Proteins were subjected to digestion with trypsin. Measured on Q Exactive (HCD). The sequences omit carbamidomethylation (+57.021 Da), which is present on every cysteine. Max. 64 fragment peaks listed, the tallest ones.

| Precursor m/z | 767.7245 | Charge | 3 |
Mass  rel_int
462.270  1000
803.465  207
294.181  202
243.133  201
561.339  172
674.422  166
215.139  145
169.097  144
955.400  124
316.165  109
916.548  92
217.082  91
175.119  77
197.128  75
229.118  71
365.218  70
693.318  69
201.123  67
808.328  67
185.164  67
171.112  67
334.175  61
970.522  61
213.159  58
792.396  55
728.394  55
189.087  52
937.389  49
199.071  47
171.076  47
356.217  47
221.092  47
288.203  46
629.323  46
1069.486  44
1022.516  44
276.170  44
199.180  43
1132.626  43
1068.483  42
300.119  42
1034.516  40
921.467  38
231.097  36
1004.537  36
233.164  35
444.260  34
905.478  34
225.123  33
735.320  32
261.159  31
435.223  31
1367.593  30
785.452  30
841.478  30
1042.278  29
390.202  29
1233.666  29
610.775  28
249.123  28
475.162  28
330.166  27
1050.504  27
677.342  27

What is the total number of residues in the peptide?
20 amino acid residues.

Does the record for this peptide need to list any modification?
No modification to report.

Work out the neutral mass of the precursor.
2300.152 Da, which is the difference m/z − 1.00728 multiplied by 3.

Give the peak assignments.
294.181 y2, 365.218 y3, 462.270 y4, 561.339 y5, 674.422 y6, 803.465 y7, 916.548 y8, 1132.626 y10, 1233.666 y11, 221.092 b2, 334.175 b3, 435.223 b4, 808.328 b7, 955.400 b8, 1068.483 b9, 276.170 y2-H2O, 444.260 y4-H2O, 785.452 y7-H2O, 316.165 b3-H2O, 937.389 b8-H2O, 1367.593 b12-H2O, 169.097 internal PA, 171.076 internal TS-H2O, 171.112 internal GI, 185.164 internal LV-CO, 189.087 internal TS, 197.128 internal VP, 199.071 internal SE-H2O, 213.159 internal LV, 215.139 internal IT, 217.082 internal SE, 225.123 internal EL-H2O, 231.097 internal TE, 233.164 internal FL-CO, 243.133 internal EL, 261.159 internal FL, 330.166 internal SEL, 356.217 internal LEL, 475.162 internal TEED, 1069.486 b9 isotope

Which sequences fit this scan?
1. YGITEEDFLTSELELVPAFK: near certain, 99%

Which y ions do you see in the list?
y2, y3, y4, y5, y6, y7, y8, y10 and y11.

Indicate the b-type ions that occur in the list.
b2, b3, b4, b7, b8 and b9.

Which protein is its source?
M18 family aminopeptidase (apeA, L7VNQ9, Thermoclostridium stercorarium), residues 239 to 258.